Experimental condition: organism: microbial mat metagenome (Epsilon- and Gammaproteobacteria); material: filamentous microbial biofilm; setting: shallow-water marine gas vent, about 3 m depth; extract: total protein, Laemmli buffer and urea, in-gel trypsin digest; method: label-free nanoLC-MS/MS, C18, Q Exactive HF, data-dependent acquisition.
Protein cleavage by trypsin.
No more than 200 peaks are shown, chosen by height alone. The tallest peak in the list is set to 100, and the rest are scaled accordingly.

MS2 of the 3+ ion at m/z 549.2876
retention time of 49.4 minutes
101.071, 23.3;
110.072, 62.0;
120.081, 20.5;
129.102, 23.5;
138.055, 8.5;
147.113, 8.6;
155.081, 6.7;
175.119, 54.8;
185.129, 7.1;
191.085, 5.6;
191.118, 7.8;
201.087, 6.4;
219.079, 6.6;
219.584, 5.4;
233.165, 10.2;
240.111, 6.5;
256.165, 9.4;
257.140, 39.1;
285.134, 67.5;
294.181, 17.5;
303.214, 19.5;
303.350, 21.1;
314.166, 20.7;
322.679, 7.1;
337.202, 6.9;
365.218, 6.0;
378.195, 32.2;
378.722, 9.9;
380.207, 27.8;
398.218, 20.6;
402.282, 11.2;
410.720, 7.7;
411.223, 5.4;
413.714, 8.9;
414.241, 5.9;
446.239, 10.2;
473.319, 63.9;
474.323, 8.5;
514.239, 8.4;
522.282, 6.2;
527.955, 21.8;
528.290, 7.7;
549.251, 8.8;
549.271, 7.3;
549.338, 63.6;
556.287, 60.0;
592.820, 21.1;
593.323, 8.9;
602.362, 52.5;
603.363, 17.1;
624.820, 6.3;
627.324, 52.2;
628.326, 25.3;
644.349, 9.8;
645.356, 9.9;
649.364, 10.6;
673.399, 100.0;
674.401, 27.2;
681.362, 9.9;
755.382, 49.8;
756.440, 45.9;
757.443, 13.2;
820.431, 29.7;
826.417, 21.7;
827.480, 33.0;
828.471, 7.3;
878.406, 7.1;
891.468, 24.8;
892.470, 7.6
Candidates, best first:
  HFITGAQAM(ox)AEAVKR [99%]
Modified residues: oxidation on M9; Elemental formula: C71H116N22O21S; Calculated monoisotopic mass: 1644.8406 Da; Bonds covered: 12 of 14; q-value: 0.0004; Observed mass: 1644.841 Da
What each peak is: imm(Q) 101.071, imm(H) 110.072, imm(F) 120.081, y1 175.119, internal-AM(ox)-CO 191.085, internal-AE 201.087, internal-AM(ox) 219.079, a2 257.140, b2 285.134, y2 303.214, b6 2+ 314.166, y6 2+ 337.202, b7 2+ 378.195, y7-CH4SO 2+ 378.722, b3-H2O 380.207, b3 398.218, y3 402.282, y7 2+ 410.720, y7 2+ 13C 411.223, b8 2+ 413.714, y8-CH4SO 2+ 414.241, y8 2+ 446.239, y4 473.319, y4 13C 474.323, b10-NH3 2+ 514.239, parent-CH4SO 3+ 527.955, a5 528.290, b5 556.287, y12-CH4SO 2+ 592.820, y12-CH4SO 2+ 13C 593.323, y5 602.362, y5 13C 603.363, y12 2+ 624.820, b6 627.324, b6 13C 628.326, y13-CH4SO 2+ 649.364, y6 673.399, y6 13C 674.401, y13 2+ 681.362, b7 755.382, y7-CH4SO 756.440, y7-CH4SO 13C 757.443, y7 820.431, b8 826.417, y8 891.468, y8 13C 892.470